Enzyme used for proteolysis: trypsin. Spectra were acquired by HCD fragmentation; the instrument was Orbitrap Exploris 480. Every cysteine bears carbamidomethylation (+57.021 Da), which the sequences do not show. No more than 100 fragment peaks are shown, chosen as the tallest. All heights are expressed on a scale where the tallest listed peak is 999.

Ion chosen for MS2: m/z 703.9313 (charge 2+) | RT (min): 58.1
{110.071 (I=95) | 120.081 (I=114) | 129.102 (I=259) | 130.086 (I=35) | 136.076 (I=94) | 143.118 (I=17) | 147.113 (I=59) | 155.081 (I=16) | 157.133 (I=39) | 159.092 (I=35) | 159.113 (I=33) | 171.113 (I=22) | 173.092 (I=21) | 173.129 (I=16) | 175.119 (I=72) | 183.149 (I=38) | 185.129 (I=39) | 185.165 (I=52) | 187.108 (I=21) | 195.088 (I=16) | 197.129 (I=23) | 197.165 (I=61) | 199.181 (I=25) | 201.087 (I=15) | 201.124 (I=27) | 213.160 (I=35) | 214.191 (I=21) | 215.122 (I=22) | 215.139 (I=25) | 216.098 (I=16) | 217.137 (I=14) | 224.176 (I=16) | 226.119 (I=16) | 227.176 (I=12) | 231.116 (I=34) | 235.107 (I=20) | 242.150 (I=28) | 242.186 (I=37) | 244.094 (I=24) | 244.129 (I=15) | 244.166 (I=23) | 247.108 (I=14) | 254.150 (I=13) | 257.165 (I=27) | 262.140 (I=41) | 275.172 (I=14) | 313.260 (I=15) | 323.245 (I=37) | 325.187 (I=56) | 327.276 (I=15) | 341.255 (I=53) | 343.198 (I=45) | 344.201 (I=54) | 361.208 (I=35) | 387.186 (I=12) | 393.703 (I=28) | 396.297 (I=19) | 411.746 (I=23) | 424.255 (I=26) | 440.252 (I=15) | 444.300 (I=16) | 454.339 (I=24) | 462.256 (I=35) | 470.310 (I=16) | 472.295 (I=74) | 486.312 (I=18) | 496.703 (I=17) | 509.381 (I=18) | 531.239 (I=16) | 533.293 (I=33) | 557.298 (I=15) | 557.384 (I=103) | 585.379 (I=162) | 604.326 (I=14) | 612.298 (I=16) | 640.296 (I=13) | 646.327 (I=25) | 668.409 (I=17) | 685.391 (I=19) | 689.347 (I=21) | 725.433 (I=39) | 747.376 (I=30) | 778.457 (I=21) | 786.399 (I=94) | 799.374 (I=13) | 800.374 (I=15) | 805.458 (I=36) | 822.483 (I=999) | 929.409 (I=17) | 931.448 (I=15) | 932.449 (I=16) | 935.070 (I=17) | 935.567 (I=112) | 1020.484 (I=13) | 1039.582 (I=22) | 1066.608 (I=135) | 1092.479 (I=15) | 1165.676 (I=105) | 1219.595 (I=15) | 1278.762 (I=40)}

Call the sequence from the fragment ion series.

With m/z 703.9313 and charge 2+, the precursor has a neutral mass of 1405.848 Da.

The y-ion series, read from the C-terminus, with a start of 19.018 (water plus a proton):
y1 175.119: +156.101 = R
y? 470.310: +295.191 = a gap, not read here
y? 668.409: +198.099 = a mass that would fit P + T
y? 725.433: +57.024 = G
y? 822.483: +97.050 = P
y? 935.567: +113.084 = L/I
y? 1066.608: +131.041 = M
y? 1165.676: +99.068 = V
y? 1278.762: +113.086 = L/I
Delta mass, final y ion to intact peptide (MH+): 128.09 = K

From the N-terminus, the b series, with one proton (1.007) as its origin:
b2 242.186: +241.179 = a mass that would fit K + L/I
b3 341.255: +99.069 = V
b4 472.295: +131.040 = M
b5 585.379: +113.084 = L/I

These steps get as far as KLVMLPG(198.099 Da)(295.191 Da)R, leaving the gaps open. I and L are not distinguished.

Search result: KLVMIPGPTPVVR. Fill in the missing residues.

PT weighs 198.100, for the gap of 198.099.
PVV weighs 295.190, for the gap of 295.191.
Calculated mass 1405.848 Da; observed 1405.848 Da.

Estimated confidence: 99%
Peaks accounted for:
  155.081 int(PG)
  175.119 y1
  185.165 int(LV-CO)
  197.129 int(PV)
  213.160 int(LV)
  214.191 a2
  224.176 b2-H2O
  231.116 int(VM)
  242.186 b2
  313.260 a3
  323.245 b3-H2O
  341.255 b3
  344.201 int(LVM)
  411.746 y8 2+
  444.300 a4
  470.310 y4
  472.295 b4
  557.384 a5
  585.379 b5
  668.409 y6
  725.433 y7
  805.458 y8-NH3
  822.483 y8
  935.567 y9
  1066.608 y10
  1165.676 y11
  1278.762 y12